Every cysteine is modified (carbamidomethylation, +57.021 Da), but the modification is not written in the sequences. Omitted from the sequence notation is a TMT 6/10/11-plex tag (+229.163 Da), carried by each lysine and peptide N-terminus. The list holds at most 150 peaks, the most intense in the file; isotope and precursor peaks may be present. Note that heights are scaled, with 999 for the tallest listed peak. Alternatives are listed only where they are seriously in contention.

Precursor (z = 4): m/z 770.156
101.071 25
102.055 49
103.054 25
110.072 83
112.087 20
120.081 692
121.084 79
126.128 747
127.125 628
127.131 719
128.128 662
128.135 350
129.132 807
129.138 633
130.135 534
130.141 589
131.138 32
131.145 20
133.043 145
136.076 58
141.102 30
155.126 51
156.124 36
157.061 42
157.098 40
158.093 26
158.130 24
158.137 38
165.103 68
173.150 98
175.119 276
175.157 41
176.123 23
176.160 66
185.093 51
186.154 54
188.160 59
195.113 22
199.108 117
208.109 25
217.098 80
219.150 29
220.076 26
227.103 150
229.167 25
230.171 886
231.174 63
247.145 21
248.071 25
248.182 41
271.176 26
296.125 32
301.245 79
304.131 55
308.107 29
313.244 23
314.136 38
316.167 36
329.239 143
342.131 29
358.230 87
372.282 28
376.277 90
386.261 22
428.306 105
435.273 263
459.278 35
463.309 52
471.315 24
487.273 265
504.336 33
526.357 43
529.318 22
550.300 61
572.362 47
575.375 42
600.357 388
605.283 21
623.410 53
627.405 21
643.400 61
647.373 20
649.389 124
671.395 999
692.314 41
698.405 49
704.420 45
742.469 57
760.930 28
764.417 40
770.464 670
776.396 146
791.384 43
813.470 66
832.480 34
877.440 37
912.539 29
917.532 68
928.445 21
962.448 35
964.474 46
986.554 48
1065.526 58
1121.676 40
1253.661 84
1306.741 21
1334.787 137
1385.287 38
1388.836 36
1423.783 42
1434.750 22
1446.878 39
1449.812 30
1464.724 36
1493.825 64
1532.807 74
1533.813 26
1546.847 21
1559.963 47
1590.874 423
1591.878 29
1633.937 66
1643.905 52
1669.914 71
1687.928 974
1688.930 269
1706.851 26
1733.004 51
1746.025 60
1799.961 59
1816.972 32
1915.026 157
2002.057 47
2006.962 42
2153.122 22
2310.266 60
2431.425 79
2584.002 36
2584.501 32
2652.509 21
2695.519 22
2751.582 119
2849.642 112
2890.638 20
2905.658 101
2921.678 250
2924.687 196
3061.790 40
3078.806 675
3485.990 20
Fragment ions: 101.07 imm(Q), 102.06 imm(E), 112.09 imm(R-17), 120.08 imm(F), 121.08 imm(F) isotope, 126.13 tag reporter, 127.13 tag reporter, 127.13 tag reporter, 128.13 tag reporter, 128.14 tag reporter, 129.13 tag reporter, 129.14 tag reporter, 130.14 tag reporter, 130.14 tag reporter, 131.14 tag reporter, 131.15 tag reporter, 133.04 imm(C(cam)), 157.10 int SP-28, 158.09 y1-17, 175.12 y1, 176.12 y1 isotope, 185.09 int SP, 195.11 int PP, 199.11 int TP, 219.15 int VF-28, 220.08 int CS-28, 227.10 int PE, 230.17 cleaved tag, 231.17 cleaved tag isotope, 247.15 int VF, 248.07 int CS, 271.18 y2-17, 296.13 int SPE-18, 308.11 int FC, 314.14 int SPE, 342.13 int PED, 358.23 b1, 435.27 y3, 459.28 a2, 487.27 b2, 526.36 int PAK, 550.30 y4, 572.36 a3, 600.36 b3, 623.41 int PPAK, 627.41 int PAKT, 643.40 a4, 671.40 b4, 776.40 y6, 877.44 y7, 917.53 b6, 964.47 y8, 1065.53 y9, 1493.83 y11, 1590.87 y12, 1591.88 y12 isotope, 1669.91 y13-18, 1687.93 y13, 1688.93 y13 isotope, 1816.97 y14
Possible sequences:
- QELAVFCSPEPPAKTSTPEDFIR: 99%
PTMs: only the fixed ones | Formula: C132[13C]8H219N31[15N]2O42S | Monoisotopic mass: 3076.5945 Da | Bond coverage: 16 of 22 | Protein: Talin-1 (TLN1, Q9Y490) | Species: Homo sapiens | Observed mass: 3076.595 Da | Order not fixed by the main ion series: V5-F6, C7-P9, A13-K14, P18-E19, F21-I22

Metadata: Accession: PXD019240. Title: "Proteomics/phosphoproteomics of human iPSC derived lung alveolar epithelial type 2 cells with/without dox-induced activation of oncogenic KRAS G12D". Sample origin: Homo sapiens. Recorded for this sample: strain: iPSC line with NKX2-1 GFP and SFTPC tdTomato reporters; material: iPSC-derived alveolar epithelial type 2 cells; genotype: doxycycline-inducible KRAS G12D in AAVS1; extract: whole proteome; tmt mix: doxycycline vs vehicle. Digestion enzyme: trypsin. The mass spectrometer used for acquisition was Q Exactive HF-X. These are deconvoluted peaks, so an ion of higher charge, the precursor included, can appear at its 1+ m/z.